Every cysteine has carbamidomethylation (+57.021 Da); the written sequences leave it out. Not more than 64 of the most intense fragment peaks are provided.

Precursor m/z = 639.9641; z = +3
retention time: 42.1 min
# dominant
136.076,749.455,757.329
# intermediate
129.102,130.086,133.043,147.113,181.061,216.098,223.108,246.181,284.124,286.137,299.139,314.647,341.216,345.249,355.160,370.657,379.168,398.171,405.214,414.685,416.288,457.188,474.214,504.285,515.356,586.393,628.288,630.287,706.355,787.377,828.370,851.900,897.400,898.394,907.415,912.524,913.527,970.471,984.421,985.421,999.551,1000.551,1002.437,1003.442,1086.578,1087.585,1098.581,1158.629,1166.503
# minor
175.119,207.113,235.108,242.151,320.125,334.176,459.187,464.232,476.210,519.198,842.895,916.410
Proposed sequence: SQESDLCKTYELTTDK, 0.90
Mods: only the fixed ones
Calculated mass: 1916.8673 Da
Precursor mass error: +1.6 ppm
Protein: Alpha-2-macroglobulin (LOC127362918, A0A8P4G962)
Protein positions: 278-293
Organism: Dicentrarchus labrax
Neutral mass: 1916.870 Da
What each peak is: y1-H2O at 129.102, y1-NH3 at 130.086, imm(C(cam)) at 133.043, imm(Y) at 136.076, y1 at 147.113, b2 at 216.098, y4 at 464.232, y6 at 706.355, y13 2+ at 787.377, y14-H2O 2+ at 842.895, y14 2+ at 851.900, y15-NH3 2+ at 907.415, y8 at 970.471, y9 at 1098.581

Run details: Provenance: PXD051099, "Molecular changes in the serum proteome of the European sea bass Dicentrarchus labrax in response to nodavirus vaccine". Species of origin: Dicentrarchus labrax. Sample details: material: blood serum. Proteolysis was carried out with trypsin. Analysis was carried out on Orbitrap Exploris 480.